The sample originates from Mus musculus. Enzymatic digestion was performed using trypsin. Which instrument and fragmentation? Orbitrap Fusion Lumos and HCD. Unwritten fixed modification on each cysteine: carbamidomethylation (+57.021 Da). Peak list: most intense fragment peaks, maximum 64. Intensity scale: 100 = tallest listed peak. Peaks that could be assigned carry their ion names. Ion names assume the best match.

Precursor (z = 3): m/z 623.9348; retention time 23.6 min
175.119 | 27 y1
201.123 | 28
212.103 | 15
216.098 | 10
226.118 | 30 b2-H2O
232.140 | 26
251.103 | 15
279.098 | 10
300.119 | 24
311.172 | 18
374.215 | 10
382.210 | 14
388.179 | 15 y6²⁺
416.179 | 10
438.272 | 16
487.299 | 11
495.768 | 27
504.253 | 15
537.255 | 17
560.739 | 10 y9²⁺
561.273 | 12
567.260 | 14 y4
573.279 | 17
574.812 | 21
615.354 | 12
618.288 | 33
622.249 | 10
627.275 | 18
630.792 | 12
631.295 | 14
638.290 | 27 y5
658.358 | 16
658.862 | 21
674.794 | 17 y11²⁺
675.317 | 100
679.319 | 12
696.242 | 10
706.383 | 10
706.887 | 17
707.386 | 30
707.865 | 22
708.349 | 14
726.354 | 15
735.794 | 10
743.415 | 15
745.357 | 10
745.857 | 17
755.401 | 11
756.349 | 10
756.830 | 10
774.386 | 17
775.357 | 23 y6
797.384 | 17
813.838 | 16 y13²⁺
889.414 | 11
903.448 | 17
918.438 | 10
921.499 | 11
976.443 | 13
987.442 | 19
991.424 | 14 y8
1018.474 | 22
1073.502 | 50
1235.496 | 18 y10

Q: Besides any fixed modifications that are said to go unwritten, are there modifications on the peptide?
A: None.

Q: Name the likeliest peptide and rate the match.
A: DKDYLDESEHANYDR
Reliability: 0.99
Alternatives: nothing close

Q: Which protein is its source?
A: Anoctamin-3 (Ano3, A2AHL1), residues 109 to 123.